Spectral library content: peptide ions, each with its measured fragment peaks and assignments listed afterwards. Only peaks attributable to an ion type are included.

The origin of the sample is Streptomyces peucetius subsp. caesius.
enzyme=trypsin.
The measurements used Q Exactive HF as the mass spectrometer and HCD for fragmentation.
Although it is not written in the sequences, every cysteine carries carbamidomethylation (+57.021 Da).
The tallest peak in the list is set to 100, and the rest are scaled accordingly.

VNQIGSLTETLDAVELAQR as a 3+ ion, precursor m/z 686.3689
171.113 8 IG internal
175.119 43 y1
187.071 8 DA internal
187.144 13 LT-CO internal
197.092 7 b2-NH3
197.128 10 LT-H2O internal
200.104 7 AQ internal
201.123 10 SL internal
213.087 11 TE-H2O internal
214.118 22 b2
215.140 14 LT internal
229.119 20 LD internal
231.099 11 TE internal
243.109 20 NQ internal
286.149 13 y2-NH3
300.157 8 LDA internal
303.178 21 y2
325.151 8 b3-NH3
330.167 13 TLD internal
342.177 58 b3
357.187 10 y3-NH3
374.216 51 y3
427.268 9 a4
455.264 21 b4
487.300 68 y4
616.342 100 y5
715.409 61 y6
786.446 53 y7
901.472 88 y8
1014.559 19 y9
1115.606 12 y10
1244.649 8 y11
ID confidence: confident, 99%